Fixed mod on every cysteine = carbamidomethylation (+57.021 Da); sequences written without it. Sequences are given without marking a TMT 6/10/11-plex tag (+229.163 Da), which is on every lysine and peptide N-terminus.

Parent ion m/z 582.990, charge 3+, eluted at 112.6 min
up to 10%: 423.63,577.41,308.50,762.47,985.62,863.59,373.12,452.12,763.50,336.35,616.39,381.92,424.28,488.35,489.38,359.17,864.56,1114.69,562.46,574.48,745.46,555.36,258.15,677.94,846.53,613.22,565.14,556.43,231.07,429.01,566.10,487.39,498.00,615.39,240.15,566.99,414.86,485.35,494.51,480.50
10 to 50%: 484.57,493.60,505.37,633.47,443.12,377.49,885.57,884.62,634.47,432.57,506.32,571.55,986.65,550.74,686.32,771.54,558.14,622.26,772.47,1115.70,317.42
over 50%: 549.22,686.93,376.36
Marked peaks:
376.36 y1
505.37 y2
633.47 y3
762.47 y4
381.92 y4 2+
863.59 y5
432.57 y5 2+
555.36 b3
771.54 b5
884.62 b6
443.12 b6 2+
985.62 b7
493.60 b7 2+
1114.69 b8
558.14 b8 2+
622.26 b9 2+
686.32 b10 2+
487.39 y2-H2O
488.35 y2-NH3
615.39 y3-H2O
616.39 y3-NH3
745.46 y4-NH3
846.53 y5-NH3
424.28 b2-H2O
484.57 b7-H2O 2+
549.22 b8-H2O 2+
317.42 y3 2+ or a1
577.41 prec-H2O 3+
506.32 y2 iso1
Peptide call: DPLSEITEQEK
Confidence in the match: 0.99
Competing matches: n/a
PTMs: only the fixed ones
Intensity explained: 62%
Cleavages seen: 7 of 10
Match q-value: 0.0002
Source protein: Phosphatidylinositol 4,5-bisphosphate 3-kinase catalytic subunit alpha isoform (PIK3CA, P42336)
Residues: 538-548
Precursor neutral mass: 1745.948 Da
Stretches of unproven order: D1-L3, S4-E5

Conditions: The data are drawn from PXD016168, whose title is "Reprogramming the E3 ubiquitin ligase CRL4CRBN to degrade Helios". The sample analysed here came from Homo sapiens. Recorded for this sample: run type: fraction series; strain: Jurkat; material: cells; health: T-cell acute lymphoblastic leukemia cell line; time: 4 hours; tmt channels: vehicle (DMSO) x3, ALV1 1 µM, ALV2 1 µM; fraction: 20. Enzymatic digestion was performed using trypsin. Setup: Orbitrap Fusion Lumos, CID. Expect fragment mass errors of up to 0.5 m/z.